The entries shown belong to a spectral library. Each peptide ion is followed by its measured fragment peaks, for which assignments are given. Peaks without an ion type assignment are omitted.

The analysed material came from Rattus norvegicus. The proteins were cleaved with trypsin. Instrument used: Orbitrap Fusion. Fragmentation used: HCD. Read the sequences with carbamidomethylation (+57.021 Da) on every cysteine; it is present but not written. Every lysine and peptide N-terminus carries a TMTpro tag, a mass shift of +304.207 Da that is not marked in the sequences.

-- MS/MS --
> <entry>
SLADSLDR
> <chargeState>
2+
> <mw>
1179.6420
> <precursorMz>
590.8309
        MZ         RA        Ion
   158.093         13     y1-NH3
   173.129          5  int SL-CO
   175.119        100         y1
   201.124          4     int SL
   256.093          4 int ADS-H2O
   273.120         14     y2-NH3
   274.104          3    int ADS
   290.146          4         y2
   305.215         16  whole tag
   316.151          4    int DSL
   387.189          3   int LADS
   392.247         14         b1
   472.253          4     y4-H2O
   490.263         57         y4
   505.332         10         b2
   576.370          8         b3
   588.263          2     y5-NH3
   605.290          4         y5
   676.327          3         y6
   691.397         14         b4
   760.417          4     b5-H2O
   778.429          7         b5
Estimated probability: 99%